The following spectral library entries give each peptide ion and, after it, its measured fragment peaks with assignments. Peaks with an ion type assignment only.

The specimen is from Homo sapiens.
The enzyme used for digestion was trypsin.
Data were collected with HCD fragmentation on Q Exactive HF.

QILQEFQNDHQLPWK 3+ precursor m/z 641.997
147.11	28	y1
159.09	17	immonium W
214.16	63	a2
224.14	17	b2-18
225.12	12	b2-17
230.11	21	int QE-28
242.15	45	b2
256.15	26	int PW-28
258.11	18	int QE
284.14	43	int PW
333.19	32	y2
338.21	14	b3-17
371.19	16	int LQE
405.18	14	int QEF
430.25	100	y3
574.78	17	y9-17^2+
594.32	19	b5-18
618.30	16	b10-18^2+
656.82	15	y10^2+
682.32	30	b11-18^2+
682.83	31	b11-18^2+ iso1
712.84	14	y11-17^2+
721.35	14	y11^2+
776.86	28	y12-17^2+
808.45	22	y6
923.48	14	y7
1037.51	23	y8
1253.59	14	b10
Confidence: 0.99

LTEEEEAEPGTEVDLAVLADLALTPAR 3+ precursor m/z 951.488
215.14	10	b2
300.15	15	int DLA
326.18	15	y3-17
343.21	56	y3
444.26	77	y4
455.21	19	b4-18
557.34	37	y5
599.27	100	int PGTEVD
628.38	38	y6
741.46	43	y7
802.34	19	b7
856.49	59	y8
927.53	80	y9
931.39	59	b8
1040.61	98	y10
1139.68	47	y11
1210.70	21	y12
Confidence: 0.99

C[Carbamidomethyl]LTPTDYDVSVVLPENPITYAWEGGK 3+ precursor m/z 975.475
215.14	5	int LT
227.10	42	int PE
246.13	24	a2
261.16	13	y3
274.12	22	b2
314.13	12	int PTD
340.19	5	int LPE
341.15	36	int PEN
375.17	41	b3
390.20	11	y4
546.29	5	int PITYA
576.28	21	y5
592.22	41	int PTDYD
647.32	31	y6
688.30	15	b6
731.35	17	y13^2+
810.38	32	y7
851.37	15	b7
911.43	29	y8
966.38	30	b8
1024.51	12	y9
1065.45	11	b9
1121.56	54	y10
1134.48	44	b10-18
1152.50	14	b10
1235.61	25	y11
1251.57	15	b11
1364.65	11	y12
1461.70	100	y13
1574.78	11	y14
1575.80	12	y14 iso1
Confidence: 0.99

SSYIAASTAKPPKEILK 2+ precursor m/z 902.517
129.10	33	y1-18
136.08	44	immonium Y
147.11	10	y1
260.20	14	y2
320.12	49	b3-18
323.21	11	int KPP
338.13	34	b3
423.23	8	a4
451.22	12	b4
504.25	8	b5-18
522.26	10	b5
565.34	11	int PPKEI
575.28	7	b6-18
593.30	9	b6
677.41	9	y13^2+
678.42	20	int PPKEIL
727.48	8	y6
806.52	13	y7-18
824.52	100	y7
952.63	13	y8
1023.66	12	y9
1211.73	26	y11
1282.77	22	y12
1353.81	24	y13
Confidence: 0.99

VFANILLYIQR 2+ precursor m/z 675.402
101.07	4	immonium Q
120.08	74	immonium F
136.08	5	immonium Y
158.09	5	y1-17
175.12	22	y1
186.09	15	int AN
191.12	4	int FA-28
199.18	8	int IL-28
200.14	8	int NI-28
219.11	7	int FA
219.15	72	a2
227.18	8	int IL
228.13	7	int NI
247.14	51	b2
249.16	3	int LY-28
277.15	4	int LY
286.15	10	y2-17
299.17	12	int ANI
303.18	10	y2
318.18	10	b3
333.16	17	int FAN
341.22	4	int NIL
390.24	6	int LLY
399.24	5	y3-17
404.23	3	a4
412.25	4	int ANIL
415.20	5	b4-17
416.26	13	y3
432.22	10	b4
446.24	8	int FANI
454.30	3	int NILL
517.31	4	a5
528.28	4	b5-17
545.31	7	b5
562.30	3	y4-17
579.32	38	y4
692.41	59	y5
805.49	100	y6
918.58	21	y7
1015.59	3	y8-17
1032.62	30	y8
1086.63	6	y9-17
1103.66	51	y9
1250.73	5	y10
Confidence: 0.99

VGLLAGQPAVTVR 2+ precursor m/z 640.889
101.07	7	immonium Q
129.07	4	int AG
129.10	18	a2
141.10	4	int PA-28
143.12	10	int GL-28
157.10	12	b2
157.13	6	int LA-28
169.10	7	int PA
171.11	10	int GL
173.13	7	int VT-28
175.12	23	y1
183.11	6	int VT-18
185.13	13	int LA
186.09	4	int GQ
199.18	8	int LL-28
201.12	7	int VT
227.18	6	int LL
242.15	6	int LAG
257.12	5	int AGQ
268.16	6	int PAV
270.18	53	b3
274.19	4	y2
284.20	24	int GLL
355.23	15	int GLLA
355.27	10	a4
369.21	5	int PAVT
370.21	5	int LAGQ
375.24	11	y3
383.27	4	b4
426.31	7	a5
454.30	4	b5
545.34	4	y5
625.36	5	y6-17
770.45	14	y7
810.44	6	y8-17
827.47	100	y8
898.51	98	y9
1011.59	24	y10
Confidence: 0.99